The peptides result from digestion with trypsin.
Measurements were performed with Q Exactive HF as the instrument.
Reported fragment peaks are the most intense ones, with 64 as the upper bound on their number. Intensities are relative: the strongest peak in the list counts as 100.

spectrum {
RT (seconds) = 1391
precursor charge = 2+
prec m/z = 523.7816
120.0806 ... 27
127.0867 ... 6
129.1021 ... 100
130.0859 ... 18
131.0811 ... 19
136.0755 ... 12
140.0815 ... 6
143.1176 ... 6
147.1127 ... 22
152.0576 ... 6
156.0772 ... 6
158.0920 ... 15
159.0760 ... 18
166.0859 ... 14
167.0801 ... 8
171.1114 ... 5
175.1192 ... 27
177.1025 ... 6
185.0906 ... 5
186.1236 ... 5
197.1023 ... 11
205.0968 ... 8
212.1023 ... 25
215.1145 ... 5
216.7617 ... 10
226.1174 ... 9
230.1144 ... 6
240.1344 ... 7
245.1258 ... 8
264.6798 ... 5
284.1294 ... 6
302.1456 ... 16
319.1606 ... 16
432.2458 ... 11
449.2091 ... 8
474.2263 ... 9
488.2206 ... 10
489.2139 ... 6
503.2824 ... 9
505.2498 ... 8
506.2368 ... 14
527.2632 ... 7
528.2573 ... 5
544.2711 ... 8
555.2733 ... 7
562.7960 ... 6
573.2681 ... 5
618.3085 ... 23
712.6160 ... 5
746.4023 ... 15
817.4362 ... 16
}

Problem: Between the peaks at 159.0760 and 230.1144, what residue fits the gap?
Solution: Subtraction gives 71.0384, which matches the residue mass of alanine (A) (71.0371).

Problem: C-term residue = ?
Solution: It is lysine (K).

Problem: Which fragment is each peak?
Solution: {"y1 +K": 147.1127, "y3 +GD": 319.1606, "y4 +L": 432.2458, "y5 +A": 503.2824, "y6 +D": 618.3085, "y7 +K": 746.4023, "y8 +A": 817.4362, "b2 +AS": 159.0760, "b3 +A": 230.1144, "b6 +AKD": 544.2711, "y1-H2O": 129.1021, "y1-NH3": 130.0859, "b3-H2O": 212.1023, "a2": 131.0811}

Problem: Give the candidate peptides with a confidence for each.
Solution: ASAAKDALGDK (high, 90%)

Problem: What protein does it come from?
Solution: Glucose-repressible gene protein (ALT_7230, A0AAN5YLY5, Aspergillus lentulus), residues 42 to 52.